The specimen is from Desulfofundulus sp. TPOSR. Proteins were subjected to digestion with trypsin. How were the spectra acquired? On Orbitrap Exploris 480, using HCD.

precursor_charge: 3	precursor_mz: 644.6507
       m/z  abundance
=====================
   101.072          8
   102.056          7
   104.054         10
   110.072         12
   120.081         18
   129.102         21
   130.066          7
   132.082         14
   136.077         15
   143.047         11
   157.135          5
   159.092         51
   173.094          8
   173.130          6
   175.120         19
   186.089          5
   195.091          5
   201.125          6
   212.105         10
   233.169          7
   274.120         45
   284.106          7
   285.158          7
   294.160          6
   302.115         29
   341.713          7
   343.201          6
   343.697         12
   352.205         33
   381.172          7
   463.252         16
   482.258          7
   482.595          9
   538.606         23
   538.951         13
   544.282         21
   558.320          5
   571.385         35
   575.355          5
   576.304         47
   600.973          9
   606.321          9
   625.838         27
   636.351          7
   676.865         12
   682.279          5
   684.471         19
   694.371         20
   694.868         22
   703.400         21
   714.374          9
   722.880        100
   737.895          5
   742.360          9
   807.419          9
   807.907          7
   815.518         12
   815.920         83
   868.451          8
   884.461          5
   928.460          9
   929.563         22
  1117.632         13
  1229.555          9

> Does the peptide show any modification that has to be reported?
No modification to report.

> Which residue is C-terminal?
R = arginine.

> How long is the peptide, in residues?
It has 15 residues.

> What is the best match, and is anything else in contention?
DWWGHVGLYDQPFRR [confident]

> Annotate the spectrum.
175.120 (y1), 703.400 (y5), 352.205 (y5²⁺), 576.304 (y9²⁺), 625.838 (y10²⁺), 694.371 (y11²⁺), 722.880 (y12²⁺), 482.258 (y12³⁺), 815.920 (y13²⁺), 544.282 (y13³⁺), 302.115 (b2), 682.279 (b5), 1229.555 (b10), 558.320 (y4-NH3), 284.106 (b2-H2O), 274.120 (a2), 195.091 (internal-GH), 294.160 (internal-GHV), 381.172 (internal-WGH), 101.072 (imm. Q), 110.072 (imm. H), 120.081 (imm. F), 136.077 (imm. Y), 159.092 (imm. W), 482.595 (y12³⁺+i), 694.868 (y11²⁺+i)